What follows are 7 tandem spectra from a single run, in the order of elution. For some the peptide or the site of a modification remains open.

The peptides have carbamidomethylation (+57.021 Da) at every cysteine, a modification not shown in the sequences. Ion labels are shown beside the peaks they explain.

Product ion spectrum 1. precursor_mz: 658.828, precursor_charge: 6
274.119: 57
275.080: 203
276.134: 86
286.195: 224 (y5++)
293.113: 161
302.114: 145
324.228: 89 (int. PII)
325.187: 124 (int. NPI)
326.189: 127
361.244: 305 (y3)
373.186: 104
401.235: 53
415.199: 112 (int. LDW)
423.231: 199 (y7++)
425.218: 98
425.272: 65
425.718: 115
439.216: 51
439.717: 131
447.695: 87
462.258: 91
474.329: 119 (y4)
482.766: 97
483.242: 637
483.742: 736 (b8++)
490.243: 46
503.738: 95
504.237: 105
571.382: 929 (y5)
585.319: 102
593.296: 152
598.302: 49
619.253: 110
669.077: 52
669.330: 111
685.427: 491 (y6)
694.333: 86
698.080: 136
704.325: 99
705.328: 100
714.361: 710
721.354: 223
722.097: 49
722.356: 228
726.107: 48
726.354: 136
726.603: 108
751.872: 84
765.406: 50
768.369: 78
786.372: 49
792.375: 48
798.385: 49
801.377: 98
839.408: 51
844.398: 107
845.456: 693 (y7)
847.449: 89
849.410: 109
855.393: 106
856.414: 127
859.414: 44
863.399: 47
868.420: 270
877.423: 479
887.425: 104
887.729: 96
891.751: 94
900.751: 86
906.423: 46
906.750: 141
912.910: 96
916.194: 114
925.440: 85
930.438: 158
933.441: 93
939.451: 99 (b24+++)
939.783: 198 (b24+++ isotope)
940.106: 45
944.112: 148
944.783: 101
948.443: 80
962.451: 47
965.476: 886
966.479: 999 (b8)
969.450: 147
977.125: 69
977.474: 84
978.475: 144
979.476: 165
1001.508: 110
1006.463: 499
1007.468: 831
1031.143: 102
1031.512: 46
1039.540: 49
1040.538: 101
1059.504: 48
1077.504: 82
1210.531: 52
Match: ATLDWLEHNQSAEKEEIDAHQKELEGVCNPIITK with an M+2 precursor
Match confidence: weak

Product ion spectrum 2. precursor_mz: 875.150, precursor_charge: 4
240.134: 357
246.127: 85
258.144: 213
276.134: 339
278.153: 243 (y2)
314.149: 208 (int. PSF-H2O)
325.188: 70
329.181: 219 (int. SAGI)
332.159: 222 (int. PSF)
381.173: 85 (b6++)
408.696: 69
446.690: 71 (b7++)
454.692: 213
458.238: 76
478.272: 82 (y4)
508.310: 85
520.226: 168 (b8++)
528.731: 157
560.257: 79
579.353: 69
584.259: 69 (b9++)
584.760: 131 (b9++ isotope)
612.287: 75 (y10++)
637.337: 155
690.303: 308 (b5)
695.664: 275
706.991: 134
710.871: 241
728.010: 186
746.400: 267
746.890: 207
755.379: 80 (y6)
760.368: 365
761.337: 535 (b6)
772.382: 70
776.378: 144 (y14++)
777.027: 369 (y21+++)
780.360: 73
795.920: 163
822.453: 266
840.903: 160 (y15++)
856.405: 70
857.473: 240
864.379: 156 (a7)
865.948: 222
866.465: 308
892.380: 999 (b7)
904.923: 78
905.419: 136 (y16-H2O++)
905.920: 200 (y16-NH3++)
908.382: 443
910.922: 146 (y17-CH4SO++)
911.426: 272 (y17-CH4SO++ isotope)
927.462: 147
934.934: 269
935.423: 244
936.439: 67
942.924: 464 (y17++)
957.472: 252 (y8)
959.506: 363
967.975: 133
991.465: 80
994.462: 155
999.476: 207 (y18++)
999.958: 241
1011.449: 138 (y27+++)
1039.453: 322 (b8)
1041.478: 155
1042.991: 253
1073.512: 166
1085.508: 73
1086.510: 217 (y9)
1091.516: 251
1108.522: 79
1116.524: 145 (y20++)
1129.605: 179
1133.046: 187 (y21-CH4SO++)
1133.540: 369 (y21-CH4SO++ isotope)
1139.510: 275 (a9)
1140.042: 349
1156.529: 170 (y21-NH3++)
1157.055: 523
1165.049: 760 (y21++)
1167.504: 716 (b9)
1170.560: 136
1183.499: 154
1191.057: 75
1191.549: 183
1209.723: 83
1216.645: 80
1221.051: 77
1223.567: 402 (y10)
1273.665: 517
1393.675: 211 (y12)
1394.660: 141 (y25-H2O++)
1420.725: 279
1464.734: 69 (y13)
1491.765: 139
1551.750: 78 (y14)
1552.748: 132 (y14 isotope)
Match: FRCPEAMFQPSFLGM[Oxidation]ESAGIHETTYNSIMK with an M+2 precursor
Match confidence: very strong
Monoisotopic mass: 3494.5767 Da
Intensity explained: 48%

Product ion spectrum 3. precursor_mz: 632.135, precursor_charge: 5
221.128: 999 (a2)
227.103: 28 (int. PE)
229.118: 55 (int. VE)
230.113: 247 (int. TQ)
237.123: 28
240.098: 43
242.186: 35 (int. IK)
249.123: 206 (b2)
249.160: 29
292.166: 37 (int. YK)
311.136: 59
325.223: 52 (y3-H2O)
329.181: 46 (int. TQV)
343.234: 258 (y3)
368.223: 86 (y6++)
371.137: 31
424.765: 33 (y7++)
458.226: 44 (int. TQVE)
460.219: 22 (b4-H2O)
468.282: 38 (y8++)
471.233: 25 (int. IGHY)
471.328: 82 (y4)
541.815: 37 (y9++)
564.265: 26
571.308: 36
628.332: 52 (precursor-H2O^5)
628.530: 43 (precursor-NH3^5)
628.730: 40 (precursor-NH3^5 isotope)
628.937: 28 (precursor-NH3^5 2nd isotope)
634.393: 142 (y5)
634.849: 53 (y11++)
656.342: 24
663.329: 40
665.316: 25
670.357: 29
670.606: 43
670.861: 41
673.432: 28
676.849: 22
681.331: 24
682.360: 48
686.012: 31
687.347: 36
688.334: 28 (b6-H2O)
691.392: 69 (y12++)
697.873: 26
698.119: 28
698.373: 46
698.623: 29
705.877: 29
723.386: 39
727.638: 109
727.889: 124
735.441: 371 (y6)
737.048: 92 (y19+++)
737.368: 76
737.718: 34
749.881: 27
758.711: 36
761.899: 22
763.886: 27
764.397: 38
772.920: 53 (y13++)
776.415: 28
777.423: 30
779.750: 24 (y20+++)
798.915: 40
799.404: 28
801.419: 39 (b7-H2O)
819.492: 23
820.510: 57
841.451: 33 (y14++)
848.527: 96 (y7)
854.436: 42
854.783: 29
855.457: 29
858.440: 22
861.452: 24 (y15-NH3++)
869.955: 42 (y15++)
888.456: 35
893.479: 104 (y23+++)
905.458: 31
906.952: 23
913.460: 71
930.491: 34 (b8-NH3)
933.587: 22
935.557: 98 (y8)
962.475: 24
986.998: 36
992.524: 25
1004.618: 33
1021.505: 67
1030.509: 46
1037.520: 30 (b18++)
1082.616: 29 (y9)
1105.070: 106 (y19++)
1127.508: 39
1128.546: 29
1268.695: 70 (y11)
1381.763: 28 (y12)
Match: TFTQVEIKPEMIGHYLGEFSITYKPVK with an M+1 precursor
Match confidence: very strong
Monoisotopic mass: 3154.6413 Da
Intensity explained: 65%

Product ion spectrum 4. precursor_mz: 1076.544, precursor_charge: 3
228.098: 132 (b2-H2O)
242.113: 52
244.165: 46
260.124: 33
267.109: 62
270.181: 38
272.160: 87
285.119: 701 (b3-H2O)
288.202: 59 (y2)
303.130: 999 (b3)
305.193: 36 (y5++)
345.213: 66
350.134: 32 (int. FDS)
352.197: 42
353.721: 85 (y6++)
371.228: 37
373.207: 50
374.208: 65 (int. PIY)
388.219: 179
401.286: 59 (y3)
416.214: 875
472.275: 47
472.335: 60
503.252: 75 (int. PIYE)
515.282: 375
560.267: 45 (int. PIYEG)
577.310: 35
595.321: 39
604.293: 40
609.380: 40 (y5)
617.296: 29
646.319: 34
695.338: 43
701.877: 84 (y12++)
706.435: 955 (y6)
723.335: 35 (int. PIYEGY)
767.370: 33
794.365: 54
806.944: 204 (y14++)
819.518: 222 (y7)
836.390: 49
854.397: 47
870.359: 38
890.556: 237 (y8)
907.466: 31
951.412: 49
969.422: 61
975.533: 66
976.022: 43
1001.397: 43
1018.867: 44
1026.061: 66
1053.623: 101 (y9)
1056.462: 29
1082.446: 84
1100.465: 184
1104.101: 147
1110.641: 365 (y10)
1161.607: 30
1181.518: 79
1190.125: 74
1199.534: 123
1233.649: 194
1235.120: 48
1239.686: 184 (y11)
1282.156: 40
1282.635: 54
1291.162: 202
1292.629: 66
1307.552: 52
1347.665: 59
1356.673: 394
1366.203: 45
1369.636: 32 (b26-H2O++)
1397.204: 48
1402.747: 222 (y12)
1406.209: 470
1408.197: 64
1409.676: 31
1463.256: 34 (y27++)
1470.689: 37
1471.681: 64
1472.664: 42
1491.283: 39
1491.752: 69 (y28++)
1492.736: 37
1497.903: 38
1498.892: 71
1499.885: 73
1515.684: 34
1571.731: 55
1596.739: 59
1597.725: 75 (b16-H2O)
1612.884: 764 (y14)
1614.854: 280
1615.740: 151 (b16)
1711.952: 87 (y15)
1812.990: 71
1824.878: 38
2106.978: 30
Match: [Carbamyl]-TTGVVFDSGDGVSHNVPIYEGYALPHAILR
Match confidence: weak

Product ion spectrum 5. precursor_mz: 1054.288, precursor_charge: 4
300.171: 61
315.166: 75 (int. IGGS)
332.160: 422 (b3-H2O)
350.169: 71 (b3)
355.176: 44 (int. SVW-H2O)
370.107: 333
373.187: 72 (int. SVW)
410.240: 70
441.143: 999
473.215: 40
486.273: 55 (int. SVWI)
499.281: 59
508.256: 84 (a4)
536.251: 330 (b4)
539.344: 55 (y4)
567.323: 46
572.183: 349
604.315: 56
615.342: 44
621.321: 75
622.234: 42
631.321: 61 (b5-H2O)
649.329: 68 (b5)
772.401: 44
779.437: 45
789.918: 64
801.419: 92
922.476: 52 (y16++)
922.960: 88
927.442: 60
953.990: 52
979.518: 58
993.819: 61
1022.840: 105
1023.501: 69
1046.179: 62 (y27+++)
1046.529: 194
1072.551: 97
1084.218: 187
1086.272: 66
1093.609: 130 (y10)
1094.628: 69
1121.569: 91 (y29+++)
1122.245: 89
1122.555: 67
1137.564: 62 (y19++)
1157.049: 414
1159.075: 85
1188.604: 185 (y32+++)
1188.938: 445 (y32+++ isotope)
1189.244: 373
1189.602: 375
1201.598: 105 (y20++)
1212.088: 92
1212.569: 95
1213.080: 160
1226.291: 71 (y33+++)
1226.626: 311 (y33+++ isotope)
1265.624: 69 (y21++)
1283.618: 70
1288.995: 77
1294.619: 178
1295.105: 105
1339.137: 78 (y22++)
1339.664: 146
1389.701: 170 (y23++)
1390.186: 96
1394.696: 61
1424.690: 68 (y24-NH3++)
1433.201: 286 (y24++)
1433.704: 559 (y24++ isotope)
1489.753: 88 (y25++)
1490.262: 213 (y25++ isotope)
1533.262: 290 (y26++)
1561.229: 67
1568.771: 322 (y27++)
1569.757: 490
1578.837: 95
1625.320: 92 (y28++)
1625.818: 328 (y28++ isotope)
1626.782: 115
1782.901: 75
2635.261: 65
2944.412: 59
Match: YSVWIGGSILASLSTFQQMWISKQEYDESGPAIVHRK with an M+2 precursor
Match confidence: strong
Monoisotopic mass: 4211.1150 Da
Intensity explained: 44%

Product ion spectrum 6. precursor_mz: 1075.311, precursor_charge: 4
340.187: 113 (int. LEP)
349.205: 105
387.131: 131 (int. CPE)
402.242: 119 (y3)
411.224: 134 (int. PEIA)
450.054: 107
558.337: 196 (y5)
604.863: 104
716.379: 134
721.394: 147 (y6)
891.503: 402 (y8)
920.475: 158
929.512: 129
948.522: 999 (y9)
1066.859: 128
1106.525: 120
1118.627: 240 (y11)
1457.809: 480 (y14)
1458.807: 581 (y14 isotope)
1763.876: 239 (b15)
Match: VLYACMLTAKPCLLEPVYSVEIQCPEIAVGGIYGVLNR with an M+2 precursor
Match confidence: weak

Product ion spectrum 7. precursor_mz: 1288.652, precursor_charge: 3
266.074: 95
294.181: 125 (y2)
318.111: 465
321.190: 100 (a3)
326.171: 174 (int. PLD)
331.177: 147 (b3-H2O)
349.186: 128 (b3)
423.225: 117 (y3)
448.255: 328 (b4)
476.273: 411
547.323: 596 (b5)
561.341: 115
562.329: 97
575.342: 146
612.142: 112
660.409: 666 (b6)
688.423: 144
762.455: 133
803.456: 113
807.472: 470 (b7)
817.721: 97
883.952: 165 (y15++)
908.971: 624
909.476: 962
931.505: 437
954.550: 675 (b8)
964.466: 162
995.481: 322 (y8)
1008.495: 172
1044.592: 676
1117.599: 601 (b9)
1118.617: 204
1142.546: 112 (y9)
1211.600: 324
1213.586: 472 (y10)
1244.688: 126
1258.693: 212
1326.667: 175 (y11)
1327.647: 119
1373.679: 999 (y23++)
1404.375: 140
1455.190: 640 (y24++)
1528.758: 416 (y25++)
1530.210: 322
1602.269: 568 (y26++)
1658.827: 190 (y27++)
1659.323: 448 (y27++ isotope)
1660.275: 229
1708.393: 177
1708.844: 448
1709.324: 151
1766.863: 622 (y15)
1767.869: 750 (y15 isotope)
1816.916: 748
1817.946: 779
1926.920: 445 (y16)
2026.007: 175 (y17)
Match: GKYVVLFFYPLDFTFVCPTEIIAFSDRVDEFK with an M+1 precursor
Match confidence: very strong
Monoisotopic mass: 3861.9368 Da
Intensity explained: 54%

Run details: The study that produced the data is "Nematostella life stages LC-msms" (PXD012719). Source organism: Nematostella vectensis. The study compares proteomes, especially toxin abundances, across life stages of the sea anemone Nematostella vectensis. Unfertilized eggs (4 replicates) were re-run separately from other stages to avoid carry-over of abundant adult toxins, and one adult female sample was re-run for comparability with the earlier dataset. Protein cleavage by trypsin. The mass spectrometer used was Q Exactive, with HCD as the fragmentation method.